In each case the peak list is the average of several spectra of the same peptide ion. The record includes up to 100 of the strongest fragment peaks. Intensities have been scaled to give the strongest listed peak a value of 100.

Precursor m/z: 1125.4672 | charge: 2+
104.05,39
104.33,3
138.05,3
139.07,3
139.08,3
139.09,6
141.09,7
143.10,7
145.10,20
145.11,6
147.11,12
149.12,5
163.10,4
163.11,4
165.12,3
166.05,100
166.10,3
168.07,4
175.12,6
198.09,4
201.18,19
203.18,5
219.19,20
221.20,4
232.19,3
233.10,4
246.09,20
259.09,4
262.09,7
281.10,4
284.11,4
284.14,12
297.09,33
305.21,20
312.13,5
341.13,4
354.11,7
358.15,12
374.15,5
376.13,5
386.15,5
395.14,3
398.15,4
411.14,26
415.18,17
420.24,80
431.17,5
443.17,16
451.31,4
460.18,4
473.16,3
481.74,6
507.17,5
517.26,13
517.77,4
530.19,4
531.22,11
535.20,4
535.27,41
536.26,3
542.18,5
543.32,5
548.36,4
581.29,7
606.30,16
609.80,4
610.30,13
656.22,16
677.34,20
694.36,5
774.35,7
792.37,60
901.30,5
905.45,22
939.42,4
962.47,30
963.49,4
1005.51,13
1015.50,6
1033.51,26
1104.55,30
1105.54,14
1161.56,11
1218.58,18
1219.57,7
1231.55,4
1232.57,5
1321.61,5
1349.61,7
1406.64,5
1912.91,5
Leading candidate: [iTRAQ8plex]-N[Deamidated]DAADLGAAGGMGGMGGMGGMM[Oxidation]
Est. probability: 65%
Alternatives: [iTRAQ8plex]-N[Deamidated]DAADLGAAGGMGGMGGMGGM[Oxidation]M (confidence 30%)
Source protein: Chaperonin GroEL (groEL, P0A6F5)
Peak annotations for the first candidate: 166.05 -> y1 | 297.09 -> y2 | 354.11 -> y3 | 411.14 -> y4 | 542.18 -> y5 | 656.22 -> y7 | 901.30 -> y10 | 420.24 -> b1 | 535.27 -> b2 | 606.30 -> b3 | 677.34 -> b4 | 792.37 -> b5 | 905.45 -> b6 | 962.47 -> b7 | 1033.51 -> b8 | 1104.55 -> b9 | 1161.56 -> b10 | 1218.58 -> b11 | 1349.61 -> b12 | 1406.64 -> b13 | 233.10 -> y2-CH4SO | 535.20 -> y6-CH4SO | 517.26 -> b2-H2O | 774.35 -> b5-H2O | 1015.50 -> b8-H2O | 1005.51 -> a8 | 246.09 -> internal GGM | 104.05 -> immonium M | 305.21 -> intact tag | 536.26 -> b2 iso1 | 963.49 -> b7 iso1 | 1105.54 -> b9 iso1 | 1219.57 -> b11 iso1

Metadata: Organism of origin: Escherichia coli. The technique used to fragment the peptides was HCD.